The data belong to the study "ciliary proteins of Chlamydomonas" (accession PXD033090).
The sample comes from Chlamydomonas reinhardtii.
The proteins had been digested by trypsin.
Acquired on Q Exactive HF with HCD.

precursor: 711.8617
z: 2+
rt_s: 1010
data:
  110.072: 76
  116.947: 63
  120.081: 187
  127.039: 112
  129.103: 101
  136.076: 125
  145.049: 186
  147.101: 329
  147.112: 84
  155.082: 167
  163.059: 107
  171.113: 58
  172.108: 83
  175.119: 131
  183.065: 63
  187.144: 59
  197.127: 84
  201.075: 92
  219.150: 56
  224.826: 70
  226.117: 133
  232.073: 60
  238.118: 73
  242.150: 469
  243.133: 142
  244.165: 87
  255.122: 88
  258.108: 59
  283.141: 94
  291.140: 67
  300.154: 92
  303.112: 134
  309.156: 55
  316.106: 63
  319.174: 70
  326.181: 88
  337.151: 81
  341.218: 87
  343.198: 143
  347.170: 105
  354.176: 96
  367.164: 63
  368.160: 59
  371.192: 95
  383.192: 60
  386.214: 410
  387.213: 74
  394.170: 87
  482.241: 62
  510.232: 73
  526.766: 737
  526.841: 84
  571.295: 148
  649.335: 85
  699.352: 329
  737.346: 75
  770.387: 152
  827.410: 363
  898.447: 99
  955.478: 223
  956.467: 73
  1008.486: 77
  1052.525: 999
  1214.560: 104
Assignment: AGLEPGAGAGAGQPGGR (99%)
Mass error: +5.4 ppm
Cleavages seen: 10 of 16
From protein: EF-hand domain-containing protein (CHLRE_07g314800v5, A0A2K3DIL5)
Position in protein: 1921-1937
Species: Chlamydomonas reinhardtii
Precursor neutral mass: 1421.709 Da
Order not fixed by the main ion series: A1-L3, G10-A11, G12-Q13, P14-G16
What each peak is:
mz,ion
155.082,internal PG
171.113,internal GL
175.119,y1
226.117,internal QP
242.150,b3
243.133,internal LE
283.141,internal GQP
300.154,internal GLE
343.198,a4
354.176,internal AGQP
371.192,b4
386.214,y4
526.766,y13++
571.295,y6
699.352,y8
770.387,y9
827.410,y10
898.447,y11
955.478,y12
1052.525,y13